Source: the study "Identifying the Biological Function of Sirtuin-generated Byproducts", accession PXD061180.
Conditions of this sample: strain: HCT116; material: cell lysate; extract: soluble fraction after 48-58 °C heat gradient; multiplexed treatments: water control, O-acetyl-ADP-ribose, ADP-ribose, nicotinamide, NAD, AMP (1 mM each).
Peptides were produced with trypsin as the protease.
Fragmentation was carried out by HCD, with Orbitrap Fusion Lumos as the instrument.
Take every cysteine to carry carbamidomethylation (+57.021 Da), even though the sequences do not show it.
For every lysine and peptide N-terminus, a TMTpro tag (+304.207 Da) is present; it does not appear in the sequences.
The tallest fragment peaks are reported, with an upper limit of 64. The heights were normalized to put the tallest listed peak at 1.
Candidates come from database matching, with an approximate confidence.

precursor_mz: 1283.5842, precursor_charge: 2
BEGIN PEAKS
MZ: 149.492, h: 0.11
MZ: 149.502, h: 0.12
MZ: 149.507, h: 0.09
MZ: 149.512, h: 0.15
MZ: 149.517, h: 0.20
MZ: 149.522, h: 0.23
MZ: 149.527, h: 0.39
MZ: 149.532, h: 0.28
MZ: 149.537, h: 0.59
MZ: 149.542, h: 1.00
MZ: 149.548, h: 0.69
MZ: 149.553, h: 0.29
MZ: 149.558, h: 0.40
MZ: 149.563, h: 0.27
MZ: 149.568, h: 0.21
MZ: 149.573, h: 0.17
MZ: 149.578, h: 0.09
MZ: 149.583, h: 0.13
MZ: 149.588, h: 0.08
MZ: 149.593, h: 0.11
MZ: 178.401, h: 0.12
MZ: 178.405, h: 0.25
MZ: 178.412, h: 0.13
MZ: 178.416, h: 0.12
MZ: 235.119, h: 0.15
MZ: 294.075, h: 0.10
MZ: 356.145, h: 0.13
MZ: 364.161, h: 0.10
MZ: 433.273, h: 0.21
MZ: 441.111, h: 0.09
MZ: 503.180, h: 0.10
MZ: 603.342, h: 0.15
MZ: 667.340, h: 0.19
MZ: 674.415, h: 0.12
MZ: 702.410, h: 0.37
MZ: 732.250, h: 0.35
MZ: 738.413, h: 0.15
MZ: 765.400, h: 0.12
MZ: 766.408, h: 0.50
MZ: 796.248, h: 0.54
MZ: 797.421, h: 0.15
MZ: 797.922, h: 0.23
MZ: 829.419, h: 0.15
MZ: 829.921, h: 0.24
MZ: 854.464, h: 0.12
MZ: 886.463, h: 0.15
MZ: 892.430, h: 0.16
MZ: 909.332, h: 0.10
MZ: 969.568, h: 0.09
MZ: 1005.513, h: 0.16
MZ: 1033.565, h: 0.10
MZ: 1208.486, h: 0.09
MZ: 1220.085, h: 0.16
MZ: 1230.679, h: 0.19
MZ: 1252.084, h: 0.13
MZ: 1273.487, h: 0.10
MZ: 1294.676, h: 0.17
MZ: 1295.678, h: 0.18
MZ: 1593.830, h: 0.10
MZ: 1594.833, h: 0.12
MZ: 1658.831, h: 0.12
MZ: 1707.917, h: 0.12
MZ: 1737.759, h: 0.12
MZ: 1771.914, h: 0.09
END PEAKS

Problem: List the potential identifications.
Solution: QM(+15.99)SVPGIFNPHEIPEEM(+15.99)CD
Assignment confidence: 99%
Next best: none

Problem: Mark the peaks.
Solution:
294.075	y2
433.273	b1
441.111	y3
603.342	b3-64
667.340	b3
702.410	b4-64
732.250	y6-64
738.413	a4
766.408	b4
796.248	y6
829.419	b12^2+
829.921	b12^2+ M+1
909.332	y7
969.568	b7-64
1033.565	b7
1208.486	y10-64
1230.679	b9-64
1294.676	b9
1295.678	b9 M+1
1593.830	b12-64
1594.833	b12-64 M+1

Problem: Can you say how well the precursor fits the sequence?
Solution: The mass error is +1.1 ppm, as the calculated m/z is 1283.5828.